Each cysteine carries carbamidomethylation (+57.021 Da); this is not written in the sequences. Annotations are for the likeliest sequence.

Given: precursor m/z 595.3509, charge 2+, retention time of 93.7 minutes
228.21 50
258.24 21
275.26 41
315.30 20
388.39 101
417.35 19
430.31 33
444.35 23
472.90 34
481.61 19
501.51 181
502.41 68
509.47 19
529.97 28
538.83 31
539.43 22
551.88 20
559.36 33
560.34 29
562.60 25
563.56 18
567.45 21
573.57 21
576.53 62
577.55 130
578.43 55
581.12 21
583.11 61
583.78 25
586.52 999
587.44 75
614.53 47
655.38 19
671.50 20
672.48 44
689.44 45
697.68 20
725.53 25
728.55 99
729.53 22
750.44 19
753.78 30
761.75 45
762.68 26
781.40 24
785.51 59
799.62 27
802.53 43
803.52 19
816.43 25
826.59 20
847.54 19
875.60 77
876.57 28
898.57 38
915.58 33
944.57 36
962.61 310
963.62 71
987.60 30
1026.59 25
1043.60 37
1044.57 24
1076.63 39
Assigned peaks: y2 +QK = 275.26; y3 +I = 388.39; y4 +L = 501.51; y5 +I = 614.53; y6 +N = 728.55; y7 +F = 875.60; y8 +S = 962.61; y9 +N = 1076.63; b2 +IN = 228.21; b3 +S = 315.30; b6 +FNI = 689.44; b7 +L = 802.53; b8 +I = 915.58; b9 +Q = 1043.60; y2-NH3 = 258.24; y8-H2O = 944.57; b4-H2O = 444.35; b5-NH3 = 559.36; b6-H2O = 671.50; b6-NH3 = 672.48; b7-NH3 = 785.51; b8-NH3 = 898.57; b9-NH3 = 1026.59; prec-H2O++ = 586.52; y4 isotope = 502.41; y6 isotope = 729.53; b7 isotope = 803.52; y7 isotope = 876.57; y8 isotope = 963.62; b9 isotope = 1044.57
Best candidate: INSFNILIQK, 99%
Mods: none
Molecular formula: C55H92N14O15
Calculated mass: 1188.6867 Da
Matched intensity: 71%
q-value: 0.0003
Order taken from the database: none

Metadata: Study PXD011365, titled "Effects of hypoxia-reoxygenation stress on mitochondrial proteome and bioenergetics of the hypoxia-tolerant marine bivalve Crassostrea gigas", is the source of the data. Species of origin: Magallana gigas. Sample details: material: gill mitochondria; extract: phosphoprotein-enriched mitochondrial proteins. Cleaved with trypsin. The fragmentation method was CID. Fragment m/z values are accurate only to about 0.5.